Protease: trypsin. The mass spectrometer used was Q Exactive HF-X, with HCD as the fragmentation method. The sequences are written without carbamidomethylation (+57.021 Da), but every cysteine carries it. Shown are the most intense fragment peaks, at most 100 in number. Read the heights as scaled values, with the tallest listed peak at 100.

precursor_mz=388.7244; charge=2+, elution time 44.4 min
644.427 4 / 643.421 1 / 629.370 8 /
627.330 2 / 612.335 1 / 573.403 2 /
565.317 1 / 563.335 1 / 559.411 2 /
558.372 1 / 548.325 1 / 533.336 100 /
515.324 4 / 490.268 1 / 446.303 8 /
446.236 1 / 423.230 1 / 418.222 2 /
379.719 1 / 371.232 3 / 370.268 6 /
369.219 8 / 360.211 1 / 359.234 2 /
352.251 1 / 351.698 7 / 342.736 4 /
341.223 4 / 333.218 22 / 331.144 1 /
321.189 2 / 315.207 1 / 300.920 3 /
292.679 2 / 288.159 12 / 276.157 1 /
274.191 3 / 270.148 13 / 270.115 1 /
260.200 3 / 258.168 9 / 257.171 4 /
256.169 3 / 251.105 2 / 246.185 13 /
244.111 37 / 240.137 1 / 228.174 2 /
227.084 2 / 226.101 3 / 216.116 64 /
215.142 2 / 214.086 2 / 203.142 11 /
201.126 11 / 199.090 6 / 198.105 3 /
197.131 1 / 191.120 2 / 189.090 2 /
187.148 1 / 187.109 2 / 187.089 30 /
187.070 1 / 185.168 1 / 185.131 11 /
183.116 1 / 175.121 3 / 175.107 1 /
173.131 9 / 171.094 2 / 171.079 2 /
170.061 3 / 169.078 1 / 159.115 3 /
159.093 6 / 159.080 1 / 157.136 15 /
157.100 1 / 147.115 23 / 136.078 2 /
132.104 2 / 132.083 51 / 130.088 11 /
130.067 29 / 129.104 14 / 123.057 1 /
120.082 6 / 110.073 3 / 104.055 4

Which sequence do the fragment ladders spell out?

Precursor (2+) at m/z 388.7244: neutral mass 775.434 Da.

From a start of water plus a proton (19.018), the y ions read from the C-terminal end:
y1 147.115: +128.097 = K
y2 246.185: +99.070 = V
y3 333.218: +87.033 = S
y4 446.303: +113.085 = L/I
y5 533.336: +87.033 = S
Delta mass, final y ion to intact peptide (MH+): 243.11 = possibly D + K, or G + W

b ladder as read from the N-terminus, with a proton (1.007) as the base:
b2 244.111: +243.104 = possibly D + K, or D + Q, or E + N, or G + W
b3 331.144: +87.033 = S

The steps fix <gap 243.104>SLSVK, where a mass stands for residues that they leave open. I and L are not distinguished.

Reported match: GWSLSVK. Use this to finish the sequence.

The gap of 243.104 is GW, calculated 243.101.
Its calculated mass is 775.423 Da, and the precursor gives 775.434.

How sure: 99%
Peak labels: {"y1+": 147.115, "y2+": 246.185, "y3+": 333.218, "y4+": 446.303, "y5+": 533.336, "y6++": 360.211, "b2+": 244.111, "b3+": 331.144, "y1-H2O+": 129.104, "y1-NH3+": 130.088, "y2-H2O+": 228.174, "y3-H2O+": 315.207, "y4-NH3++": 215.142, "y5-H2O+": 515.324, "y5-H2O++": 258.168, "y6-NH3++": 351.698, "b2-H2O+": 226.101, "a2+": 216.116, "precursor-H2O++": 379.719, "int SV-CO": 159.115, "int SL-CO": 173.131, "int SL-H2O": 183.116, "int SV": 187.109, "int SL": 201.126, "int SLS-H2O": 270.148, "int SLS": 288.159, "imm(W)": 159.093}